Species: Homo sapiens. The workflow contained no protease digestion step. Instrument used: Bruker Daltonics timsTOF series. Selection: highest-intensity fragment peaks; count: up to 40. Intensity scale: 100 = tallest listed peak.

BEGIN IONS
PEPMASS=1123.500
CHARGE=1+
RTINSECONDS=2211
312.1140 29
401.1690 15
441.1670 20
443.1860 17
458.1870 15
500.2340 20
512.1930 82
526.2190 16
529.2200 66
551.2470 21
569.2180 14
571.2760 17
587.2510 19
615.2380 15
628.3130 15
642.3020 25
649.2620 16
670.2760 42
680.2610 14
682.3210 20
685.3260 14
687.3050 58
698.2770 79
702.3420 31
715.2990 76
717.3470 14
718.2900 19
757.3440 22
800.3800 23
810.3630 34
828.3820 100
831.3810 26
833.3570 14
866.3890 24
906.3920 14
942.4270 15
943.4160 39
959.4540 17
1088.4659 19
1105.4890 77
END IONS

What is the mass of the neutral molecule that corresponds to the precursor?
The value is 1122.493 Da, the product of (m/z − 1.00728) and 1.

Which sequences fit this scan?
{"QEAEAWLNY": "confident"}

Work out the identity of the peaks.
b7 (828.3820), b5-NH3 (512.1930), b6-NH3 (698.2770), p-H2O (1105.4890), b6 (715.2990), b5 (529.2200), a6 (687.3050), b7-H2O (810.3630), y7 (866.3890), a7 (800.3800), b8 (942.4270), b4 (458.1870), EAEA internal (401.1690)

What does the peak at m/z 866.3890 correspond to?
The identity of the m/z 866.3890 peak is y7: the last 7 residues (AEAWLNY), charge 1+.

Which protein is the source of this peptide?
2'-5'-oligoadenylate synthase 1 (OAS1, P00973), residues 321 to 329.

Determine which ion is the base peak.
m/z 828.3820 is identified as b7, representing the first 7 residues (QEAEAWL), charge 1+.